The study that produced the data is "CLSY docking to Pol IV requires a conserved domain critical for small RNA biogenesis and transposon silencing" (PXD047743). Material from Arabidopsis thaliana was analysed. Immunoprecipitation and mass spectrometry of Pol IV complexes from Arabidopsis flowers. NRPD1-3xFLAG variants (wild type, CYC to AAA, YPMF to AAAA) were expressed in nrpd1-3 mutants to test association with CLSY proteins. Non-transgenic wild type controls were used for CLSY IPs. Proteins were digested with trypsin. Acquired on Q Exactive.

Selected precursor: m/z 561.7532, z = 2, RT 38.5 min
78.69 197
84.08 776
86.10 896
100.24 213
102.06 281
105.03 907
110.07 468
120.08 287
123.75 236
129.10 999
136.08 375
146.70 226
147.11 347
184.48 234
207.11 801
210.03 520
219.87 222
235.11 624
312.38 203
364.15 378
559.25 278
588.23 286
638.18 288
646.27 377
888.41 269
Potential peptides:
- SFELSHC(cam)SR (strong)
Theoretical neutral mass: 1121.4924 Da | Backbone bonds with an ion: 4 of 8 | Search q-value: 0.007 | Source protein: Probable methyltransferase PMT3 (At4g14360, Q93YV7) | Taxon: Arabidopsis thaliana | Measured neutral mass: 1121.492 Da | Order taken from the database: S1-F2, H6-R9
Fragment ions: 559.25 = y4, 646.27 = y5, 888.41 = y7, 235.11 = b2, 364.15 = b3, 207.11 = a2, 86.10 = imm. L/I, 102.06 = imm. E, 110.07 = imm. H, 120.08 = imm. F